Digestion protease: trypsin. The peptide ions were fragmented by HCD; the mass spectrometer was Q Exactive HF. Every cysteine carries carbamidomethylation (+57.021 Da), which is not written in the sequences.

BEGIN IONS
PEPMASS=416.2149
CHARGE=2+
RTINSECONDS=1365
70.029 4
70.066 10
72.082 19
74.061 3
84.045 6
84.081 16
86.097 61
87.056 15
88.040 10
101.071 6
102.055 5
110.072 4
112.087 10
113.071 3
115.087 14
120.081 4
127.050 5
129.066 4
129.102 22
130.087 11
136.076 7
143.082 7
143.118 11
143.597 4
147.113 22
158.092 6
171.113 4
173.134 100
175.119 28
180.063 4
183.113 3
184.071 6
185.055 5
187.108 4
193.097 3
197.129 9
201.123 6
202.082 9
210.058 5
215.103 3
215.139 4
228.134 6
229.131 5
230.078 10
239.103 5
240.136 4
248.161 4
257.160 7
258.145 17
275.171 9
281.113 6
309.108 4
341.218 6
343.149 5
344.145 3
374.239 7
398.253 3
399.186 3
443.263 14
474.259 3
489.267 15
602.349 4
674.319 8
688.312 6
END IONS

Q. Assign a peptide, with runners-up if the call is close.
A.
1) NDLDVQK	0.99

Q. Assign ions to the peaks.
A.
72.082	immonium V
84.045	immonium Q-NH3
84.081	immonium K-NH3
86.097	immonium L/I
87.056	a1
88.040	immonium D
101.071	immonium Q
129.102	y1-H2O
130.087	y1-NH3
147.113	y1
202.082	a2
230.078	b2
257.160	y2-H2O
258.145	y2-NH3
275.171	y2
344.145	int(DLD)
374.239	y3
489.267	y4
602.349	y5

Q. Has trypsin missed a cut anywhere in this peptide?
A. Zero missed sites.

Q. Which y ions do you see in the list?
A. y1, y2, y3, y4 and y5.

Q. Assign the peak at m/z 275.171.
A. The ion y2 gives the peak at m/z 275.171; it corresponds to the last 2 residues (QK), charge 1+.